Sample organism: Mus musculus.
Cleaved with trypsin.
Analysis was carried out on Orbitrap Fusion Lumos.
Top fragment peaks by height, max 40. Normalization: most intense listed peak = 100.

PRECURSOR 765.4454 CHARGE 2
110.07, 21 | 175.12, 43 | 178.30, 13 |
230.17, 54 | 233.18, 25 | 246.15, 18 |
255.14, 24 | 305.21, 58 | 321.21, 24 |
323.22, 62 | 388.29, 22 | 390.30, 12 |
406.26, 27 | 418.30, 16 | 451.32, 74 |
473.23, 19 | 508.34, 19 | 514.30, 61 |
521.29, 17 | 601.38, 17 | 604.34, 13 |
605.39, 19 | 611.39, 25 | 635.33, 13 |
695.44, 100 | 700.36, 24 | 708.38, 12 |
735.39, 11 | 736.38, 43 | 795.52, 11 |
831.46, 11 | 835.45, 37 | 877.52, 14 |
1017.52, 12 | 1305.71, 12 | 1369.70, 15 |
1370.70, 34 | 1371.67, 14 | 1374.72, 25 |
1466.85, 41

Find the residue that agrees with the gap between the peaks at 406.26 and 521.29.
The spacing of 115.03 matches aspartate (D), whose residue mass is 115.03.

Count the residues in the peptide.
Residues: 8.

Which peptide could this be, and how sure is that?
(tmtpro)-TDNTVPFK(tmtpro) - 0.95

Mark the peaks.
y3 695.44, y1 451.32, tag ion 305.21, b4 736.38, b5 835.45, b1 406.26, b2 521.29, b3 635.33, a4 708.38

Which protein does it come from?
PAX3- and PAX7-binding protein 1 (Paxbp1, P58501), residues 372 to 379.

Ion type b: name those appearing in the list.
b1, b2, b3, b4 and b5.

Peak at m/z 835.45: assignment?
That's b5 at m/z 835.45, in other words the first 5 residues (TDNTV), charge 1+.

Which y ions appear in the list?
y1 and y3.